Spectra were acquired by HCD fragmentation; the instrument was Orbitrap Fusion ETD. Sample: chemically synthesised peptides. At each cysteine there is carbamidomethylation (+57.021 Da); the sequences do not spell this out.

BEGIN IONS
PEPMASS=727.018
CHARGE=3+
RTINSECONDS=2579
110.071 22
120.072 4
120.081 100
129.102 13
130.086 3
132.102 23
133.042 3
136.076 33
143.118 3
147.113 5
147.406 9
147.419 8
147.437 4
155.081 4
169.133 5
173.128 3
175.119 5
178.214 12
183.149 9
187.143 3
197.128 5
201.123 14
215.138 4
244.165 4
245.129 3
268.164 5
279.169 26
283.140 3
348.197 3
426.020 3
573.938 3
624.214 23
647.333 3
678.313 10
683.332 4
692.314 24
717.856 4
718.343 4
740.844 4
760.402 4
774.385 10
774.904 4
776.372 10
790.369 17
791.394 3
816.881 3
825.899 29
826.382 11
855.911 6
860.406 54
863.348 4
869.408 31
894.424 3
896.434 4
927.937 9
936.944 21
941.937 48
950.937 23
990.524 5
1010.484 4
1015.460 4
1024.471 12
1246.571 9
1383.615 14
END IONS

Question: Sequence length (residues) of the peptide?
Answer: 21 residues.

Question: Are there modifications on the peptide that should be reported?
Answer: No, nothing to report.

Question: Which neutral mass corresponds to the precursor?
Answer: Take the m/z, subtract 1.00728, multiply what remains by 3, and you get 2178.032 Da.

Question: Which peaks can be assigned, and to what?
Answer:
132.10 y1 +L
279.17 y2 +F
624.21 b6
863.35 b9 +PAA
1246.57 b13
1383.62 b14 +H
692.31 b14^2
740.84 b15^2 +P
790.37 b16^2 +V
825.90 b17^2 +A
869.41 b18^2 +S
950.94 b19^2 +Y
1024.47 b20^2 +F
816.88 b17-H2O^2
860.41 b18-H2O^2
941.94 b19-H2O^2
1015.46 b20-H2O^2
155.08 internal GP
169.13 internal PV-CO
197.13 internal PV
268.16 internal PVA
348.20 internal IHP
110.07 imm. H
120.08 imm. F
133.04 imm. C(cam)
136.08 imm. Y

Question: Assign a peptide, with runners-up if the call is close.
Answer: GDGPCHPAAGVNIHPVASYFL (firm, 99%)

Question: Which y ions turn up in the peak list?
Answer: y1 and y2.

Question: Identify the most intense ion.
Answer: The signal at m/z 120.081 corresponds to imm. F, namely the immonium ion of phenylalanine.

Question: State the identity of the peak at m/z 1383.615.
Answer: The peak at m/z 1383.615 is b14: the first 14 residues (GDGPCHPAAGVNIH), charge 1+.

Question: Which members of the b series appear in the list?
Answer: b6, b9, b13, b14, b15, b16, b17, b18, b19 and b20.